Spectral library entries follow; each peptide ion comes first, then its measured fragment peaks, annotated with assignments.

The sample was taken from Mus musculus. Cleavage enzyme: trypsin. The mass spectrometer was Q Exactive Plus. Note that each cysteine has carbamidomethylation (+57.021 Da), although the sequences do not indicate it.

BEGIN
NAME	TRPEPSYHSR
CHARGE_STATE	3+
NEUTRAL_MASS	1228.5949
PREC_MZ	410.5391
mz: 831.398 | abundance: 58 | id: b7
mz: 803.405 | abundance: 93 | id: a7
mz: 746.356 | abundance: 95 | id: y6
mz: 668.337 | abundance: 187 | id: b6
mz: 662.326 | abundance: 46
mz: 650.322 | abundance: 143 | id: b6-H2O
mz: 649.306 | abundance: 193 | id: y5
mz: 640.346 | abundance: 56 | id: a6
mz: 634.316 | abundance: 136
mz: 631.294 | abundance: 43 | id: y5-H2O
mz: 602.299 | abundance: 53
mz: 565.259 | abundance: 37
mz: 562.272 | abundance: 235 | id: y4
mz: 516.257 | abundance: 730
mz: 515.258 | abundance: 235
mz: 484.252 | abundance: 473 | id: b4
mz: 462.266 | abundance: 65
mz: 456.256 | abundance: 84 | id: a4
mz: 444.271 | abundance: 88
mz: 404.535 | abundance: 82 | id: p-H2O 3+
mz: 401.196 | abundance: 39
mz: 399.210 | abundance: 406 | id: y3
mz: 381.200 | abundance: 39 | id: y3-H2O
mz: 373.684 | abundance: 65 | id: y6 2+
mz: 366.188 | abundance: 160
mz: 364.173 | abundance: 50
mz: 303.178 | abundance: 1000
mz: 301.653 | abundance: 66
mz: 301.130 | abundance: 44 | id: internal YH
mz: 291.155 | abundance: 53 | id: b5 2+
mz: 287.150 | abundance: 310
mz: 286.151 | abundance: 82
mz: 285.167 | abundance: 55
mz: 281.641 | abundance: 69 | id: y4 2+
mz: 262.151 | abundance: 279 | id: y2
mz: 258.157 | abundance: 119 | id: b2
mz: 245.128 | abundance: 41 | id: y2-NH3
mz: 242.629 | abundance: 33 | id: b4 2+
mz: 241.130 | abundance: 177 | id: b2-NH3
mz: 228.632 | abundance: 44
mz: 227.102 | abundance: 45 | id: internal PE
mz: 200.109 | abundance: 236 | id: y3 2+
mz: 199.108 | abundance: 95 | id: internal PE-CO
mz: 191.103 | abundance: 43 | id: y3-H2O 2+
mz: 189.086 | abundance: 43
mz: 185.091 | abundance: 47 | id: internal PS
mz: 175.119 | abundance: 422 | id: y1
mz: 171.076 | abundance: 33
mz: 158.092 | abundance: 53 | id: y1-NH3
mz: 157.097 | abundance: 92 | id: internal PS-CO
mz: 155.081 | abundance: 35
mz: 147.113 | abundance: 56
mz: 136.076 | abundance: 503 | id: Imm-Y
mz: 130.086 | abundance: 39
mz: 129.103 | abundance: 124
mz: 120.081 | abundance: 158
mz: 116.071 | abundance: 46
mz: 115.087 | abundance: 65
mz: 113.071 | abundance: 55
mz: 112.087 | abundance: 96 | id: Imm-R-NH3
mz: 110.072 | abundance: 306 | id: Imm-H
mz: 104.053 | abundance: 70
mz: 102.055 | abundance: 54 | id: Imm-E
mz: 86.097 | abundance: 135
END
Est. probability: 0.99